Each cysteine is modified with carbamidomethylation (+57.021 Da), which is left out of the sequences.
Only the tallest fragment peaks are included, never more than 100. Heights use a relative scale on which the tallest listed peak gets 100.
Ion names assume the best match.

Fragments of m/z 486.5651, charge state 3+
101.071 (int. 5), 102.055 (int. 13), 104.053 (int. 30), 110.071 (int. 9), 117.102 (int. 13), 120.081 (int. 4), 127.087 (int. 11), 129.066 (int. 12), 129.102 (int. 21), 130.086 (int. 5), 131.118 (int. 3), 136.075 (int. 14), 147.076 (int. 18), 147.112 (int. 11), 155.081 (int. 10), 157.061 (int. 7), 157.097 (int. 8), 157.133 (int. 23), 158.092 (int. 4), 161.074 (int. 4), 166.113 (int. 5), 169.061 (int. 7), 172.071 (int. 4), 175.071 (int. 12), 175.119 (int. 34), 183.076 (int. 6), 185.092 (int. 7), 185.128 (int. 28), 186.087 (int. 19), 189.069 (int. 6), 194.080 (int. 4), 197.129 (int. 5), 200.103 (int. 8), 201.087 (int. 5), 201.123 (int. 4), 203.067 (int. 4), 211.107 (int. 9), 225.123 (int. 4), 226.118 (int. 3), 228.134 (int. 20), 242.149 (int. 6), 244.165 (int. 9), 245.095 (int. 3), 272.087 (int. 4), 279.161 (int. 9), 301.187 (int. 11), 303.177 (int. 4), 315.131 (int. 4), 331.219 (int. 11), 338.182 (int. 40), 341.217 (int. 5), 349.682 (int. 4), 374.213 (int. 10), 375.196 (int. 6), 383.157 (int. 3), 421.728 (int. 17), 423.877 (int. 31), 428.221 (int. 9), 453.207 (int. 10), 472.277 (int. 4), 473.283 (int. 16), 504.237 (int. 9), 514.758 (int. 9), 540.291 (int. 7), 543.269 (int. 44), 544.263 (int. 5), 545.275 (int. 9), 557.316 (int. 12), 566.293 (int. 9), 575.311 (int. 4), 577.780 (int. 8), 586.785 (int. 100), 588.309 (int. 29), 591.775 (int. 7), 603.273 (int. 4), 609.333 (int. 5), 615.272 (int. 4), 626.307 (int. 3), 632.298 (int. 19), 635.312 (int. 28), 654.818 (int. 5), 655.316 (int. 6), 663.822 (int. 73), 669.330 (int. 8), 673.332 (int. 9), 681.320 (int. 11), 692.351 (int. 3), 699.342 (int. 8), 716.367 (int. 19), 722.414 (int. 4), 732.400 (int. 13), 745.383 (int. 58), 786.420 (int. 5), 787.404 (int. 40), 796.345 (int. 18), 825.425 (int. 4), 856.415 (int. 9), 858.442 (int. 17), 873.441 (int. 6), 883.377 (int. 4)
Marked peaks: 175.12 [y1], 331.22 [y2], 166.11 [y2^2+], 557.32 [y4], 279.16 [y4^2+], 421.73 [y7^2+], 514.76 [y9^2+], 543.27 [y10^2+], 586.79 [y11^2+], 635.31 [y12^2+], 423.88 [y12^3+], 663.82 [y13^2+], 189.07 [b2], 158.09 [y1-NH3], 540.29 [y4-NH3], 669.33 [y5-NH3], 825.43 [y7-NH3], 577.78 [y11-H2O^2+], 626.31 [y12-H2O^2+], 654.82 [y13-H2O^2+], 161.07 [a2], 102.06 [imm E], 104.05 [imm M], 655.32 [y13-H2O^2+ 13C]
Candidate sequences:
* MGPSGGEGVEPERR 99%
Mods: none; Calculated monoisotopic mass: 1456.6729 Da; Share of listed intensity explained: 37%; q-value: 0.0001; Source protein: LIM and SH3 domain protein 1 (Lasp1, Q61792); Protein positions: 131-144; Species: Mus musculus; Precursor neutral mass: 1456.673 Da; Stretches of unproven order: G6-E7, G8-E10, P11-E12

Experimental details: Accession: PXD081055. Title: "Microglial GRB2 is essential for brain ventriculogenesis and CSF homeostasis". The sample was prepared from Mus musculus. Conditions of this sample: material: whole brain; genotype: wild type (Grb2 fl/fl control). Proteolysis was carried out with trypsin. Instrument: Q Exactive Plus; fragmentation: HCD.